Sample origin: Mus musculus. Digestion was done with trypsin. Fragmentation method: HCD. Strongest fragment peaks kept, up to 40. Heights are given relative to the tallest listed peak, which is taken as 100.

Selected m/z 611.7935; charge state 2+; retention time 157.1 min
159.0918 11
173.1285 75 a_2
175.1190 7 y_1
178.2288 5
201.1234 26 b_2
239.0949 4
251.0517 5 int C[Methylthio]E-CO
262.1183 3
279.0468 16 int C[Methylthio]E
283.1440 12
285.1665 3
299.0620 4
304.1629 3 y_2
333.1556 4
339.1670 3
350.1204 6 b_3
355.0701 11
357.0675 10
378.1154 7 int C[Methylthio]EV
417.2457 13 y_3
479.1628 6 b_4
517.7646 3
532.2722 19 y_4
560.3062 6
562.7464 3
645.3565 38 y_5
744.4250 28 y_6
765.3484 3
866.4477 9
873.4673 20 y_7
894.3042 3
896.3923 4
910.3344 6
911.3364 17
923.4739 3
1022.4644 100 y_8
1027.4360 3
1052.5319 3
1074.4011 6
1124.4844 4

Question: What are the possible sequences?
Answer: SIC[Methylthio]EVLDLER (99%)

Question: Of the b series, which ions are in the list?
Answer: b2, b3 and b4.

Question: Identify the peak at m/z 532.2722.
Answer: For m/z 532.2722, the assignment is y_4: the last 4 residues (DLER), charge 1+.

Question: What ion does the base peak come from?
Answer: m/z 1022.4644, ion y_8, the last 8 residues (CEVLDLER), charge 1+.

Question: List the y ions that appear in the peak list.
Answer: y1, y2, y3, y4, y5, y6, y7 and y8.